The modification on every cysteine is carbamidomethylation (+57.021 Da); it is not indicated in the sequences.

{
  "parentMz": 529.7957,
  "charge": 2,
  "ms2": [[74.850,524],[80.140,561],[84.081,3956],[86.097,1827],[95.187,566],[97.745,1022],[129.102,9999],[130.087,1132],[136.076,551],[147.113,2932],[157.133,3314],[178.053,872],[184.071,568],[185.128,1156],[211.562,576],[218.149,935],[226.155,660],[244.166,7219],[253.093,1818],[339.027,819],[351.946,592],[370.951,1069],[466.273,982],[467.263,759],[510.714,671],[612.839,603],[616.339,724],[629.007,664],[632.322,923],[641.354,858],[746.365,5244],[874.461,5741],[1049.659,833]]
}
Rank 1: ALKNEDVAAK
Est. probability: 99%
Molecular formula: C45H79N13O16
Bonds covered: 5 of 9
Precursor neutral mass: 1057.577 Da
Residues the ladder does not order: A1-L2, E5-A8
Marked peaks:
mz,ion
84.08,immonium K-NH3
86.10,immonium L/I
129.10,y1-H2O
130.09,y1-NH3
147.11,y1
157.13,a2
185.13,b2
218.15,y2
632.32,y6
746.37,y7
874.46,y8

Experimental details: Sample source (organism): Flavobacterium johnsoniae. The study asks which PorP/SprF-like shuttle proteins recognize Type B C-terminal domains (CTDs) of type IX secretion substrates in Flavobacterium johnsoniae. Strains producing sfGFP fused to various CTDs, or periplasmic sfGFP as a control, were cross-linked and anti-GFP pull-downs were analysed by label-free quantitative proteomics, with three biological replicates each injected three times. Sample conditions: strain: CJ1827 (streptomycin-resistant derivative of ATCC 17061); material: cell lysate; medium: Casitone Yeast Extract (CYE); extract: anti-GFP co-immunoprecipitation after DSSO cross-linking. Peptides were generated by digestion with trypsin. Note that the instrument was Q Exactive Plus. The software merged each recognised isotope cluster into one peak at charge 1.